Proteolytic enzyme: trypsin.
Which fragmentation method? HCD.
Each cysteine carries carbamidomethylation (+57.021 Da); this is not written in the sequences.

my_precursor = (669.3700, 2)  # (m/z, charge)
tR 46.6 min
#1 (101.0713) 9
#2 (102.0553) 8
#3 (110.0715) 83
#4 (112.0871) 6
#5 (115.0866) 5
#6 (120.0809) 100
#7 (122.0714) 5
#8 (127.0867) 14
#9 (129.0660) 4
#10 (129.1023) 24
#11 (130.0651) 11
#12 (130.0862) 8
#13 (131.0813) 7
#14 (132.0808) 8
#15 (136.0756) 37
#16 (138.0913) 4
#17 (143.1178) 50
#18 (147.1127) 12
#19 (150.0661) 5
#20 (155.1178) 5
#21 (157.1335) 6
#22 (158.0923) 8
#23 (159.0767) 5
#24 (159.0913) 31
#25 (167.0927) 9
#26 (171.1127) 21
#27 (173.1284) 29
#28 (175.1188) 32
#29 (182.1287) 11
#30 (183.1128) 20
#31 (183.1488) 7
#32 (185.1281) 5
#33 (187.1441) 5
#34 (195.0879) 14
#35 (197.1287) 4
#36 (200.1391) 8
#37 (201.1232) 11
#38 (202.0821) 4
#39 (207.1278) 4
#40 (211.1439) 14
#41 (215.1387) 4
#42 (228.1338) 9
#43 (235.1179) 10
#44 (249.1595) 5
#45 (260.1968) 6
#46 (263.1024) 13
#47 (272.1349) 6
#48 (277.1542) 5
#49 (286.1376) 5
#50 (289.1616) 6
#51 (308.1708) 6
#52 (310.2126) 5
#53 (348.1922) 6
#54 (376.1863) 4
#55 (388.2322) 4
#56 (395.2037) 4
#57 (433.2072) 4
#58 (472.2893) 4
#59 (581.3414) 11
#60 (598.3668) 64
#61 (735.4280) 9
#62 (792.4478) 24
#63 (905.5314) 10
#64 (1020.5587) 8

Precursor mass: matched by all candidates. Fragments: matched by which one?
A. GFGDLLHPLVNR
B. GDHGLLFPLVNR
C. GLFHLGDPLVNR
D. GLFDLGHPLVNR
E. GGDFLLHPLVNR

Candidate D, GLFDLGHPLVNR.

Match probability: 0.99
Fragment matches: 110.0715 is imm. H, 112.0871 is imm. R-NH3, 120.0809 is imm. F, 143.1178 is a2, 158.0923 is y1-NH3, 167.0927 is int. GH-CO, 171.1127 is b2, 175.1188 is y1, 183.1488 is int. PL-CO, 195.0879 is int. GH, 211.1439 is int. PL, 235.1179 is int. HP, 263.1024 is int. FD, 272.1349 is y2-NH3, 286.1376 is int. DLG, 289.1616 is y2, 308.1708 is int. LGH, 310.2126 is int. PLV, 376.1863 is int. LFD, 388.2322 is y3, 433.2072 is b4, 581.3414 is y5-NH3, 598.3668 is y5, 735.4280 is y6, 792.4478 is y7, 905.5314 is y8, 1020.5587 is y9